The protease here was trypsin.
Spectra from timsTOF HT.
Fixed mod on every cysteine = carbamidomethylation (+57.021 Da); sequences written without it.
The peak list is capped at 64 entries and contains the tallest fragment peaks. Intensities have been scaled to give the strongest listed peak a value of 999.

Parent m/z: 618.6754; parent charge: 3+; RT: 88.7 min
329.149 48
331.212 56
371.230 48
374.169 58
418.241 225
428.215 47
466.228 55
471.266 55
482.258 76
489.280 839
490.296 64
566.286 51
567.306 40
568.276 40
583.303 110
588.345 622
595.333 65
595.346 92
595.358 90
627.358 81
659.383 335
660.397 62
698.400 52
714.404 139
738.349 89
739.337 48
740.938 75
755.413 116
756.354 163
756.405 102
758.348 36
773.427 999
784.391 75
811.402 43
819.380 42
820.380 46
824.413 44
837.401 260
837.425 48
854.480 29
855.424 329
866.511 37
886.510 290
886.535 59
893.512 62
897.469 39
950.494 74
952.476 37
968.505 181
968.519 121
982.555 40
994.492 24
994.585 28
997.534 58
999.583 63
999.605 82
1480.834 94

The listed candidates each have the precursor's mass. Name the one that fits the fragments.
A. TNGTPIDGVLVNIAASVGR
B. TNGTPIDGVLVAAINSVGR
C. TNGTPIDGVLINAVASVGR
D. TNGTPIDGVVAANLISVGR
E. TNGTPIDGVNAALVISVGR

The answer is C. Matches (b and y ions) = 11 for A, 10 for B, 14 for C, 8 for D and 8 for E.

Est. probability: 0.99
Annotation: {"y3+": 331.21, "b4+": 374.17, "y4+": 418.24, "y5-H2O+": 471.27, "PIDGV internal": 482.26, "y5+": 489.28, "b6-H2O+": 566.29, "y6+": 588.35, "PIDGVL internal": 595.35, "y7+": 659.38, "b8-H2O+": 738.35, "b8-NH3+": 739.34, "y15++": 740.94, "y8-H2O+": 755.41, "b8+": 756.35, "y8-NH3+": 756.41, "y8+": 773.43, "b9-H2O+": 837.40, "b9+": 855.42, "y9+": 886.51, "b10-H2O+": 950.49, "b10+": 968.51, "y10-NH3+": 982.56, "y10+": 999.61, "y15+": 1480.83}